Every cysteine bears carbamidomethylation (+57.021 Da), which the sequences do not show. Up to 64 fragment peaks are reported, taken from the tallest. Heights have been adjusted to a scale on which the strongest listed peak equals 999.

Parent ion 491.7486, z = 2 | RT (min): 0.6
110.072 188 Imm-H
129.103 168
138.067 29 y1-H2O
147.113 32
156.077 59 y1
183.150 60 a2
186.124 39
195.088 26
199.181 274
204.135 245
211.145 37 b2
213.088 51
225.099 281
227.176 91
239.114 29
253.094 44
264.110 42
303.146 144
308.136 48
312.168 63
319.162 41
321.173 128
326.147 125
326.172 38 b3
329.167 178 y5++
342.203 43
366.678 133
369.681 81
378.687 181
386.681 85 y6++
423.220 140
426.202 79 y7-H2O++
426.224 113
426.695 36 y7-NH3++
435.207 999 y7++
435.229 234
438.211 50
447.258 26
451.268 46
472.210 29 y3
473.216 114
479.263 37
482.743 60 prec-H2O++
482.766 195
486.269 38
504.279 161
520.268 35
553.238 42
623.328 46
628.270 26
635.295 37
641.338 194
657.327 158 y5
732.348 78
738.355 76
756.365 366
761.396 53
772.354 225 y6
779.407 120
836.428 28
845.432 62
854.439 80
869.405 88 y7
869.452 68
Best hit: LPDGKRCH
Probability: 99%
Formula: C40H67N15O12S
Monoisotopic mass: 981.4814 Da
Share of listed intensity explained: 33%
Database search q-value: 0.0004
Protein: Pro-epidermal growth factor (EGF, P01133)
Precursor neutral mass: 981.483 Da
Residues the ladder does not order: G4-K5, R6-C7

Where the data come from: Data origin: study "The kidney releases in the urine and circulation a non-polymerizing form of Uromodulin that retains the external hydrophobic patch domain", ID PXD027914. The biological material was derived from Homo sapiens. Conditions of this sample: method: Orbitrap Fusion Lumos, chymotrypsin digest, EThcD. The proteins underwent chymotrypsin digestion. Precursors were fragmented using HCD.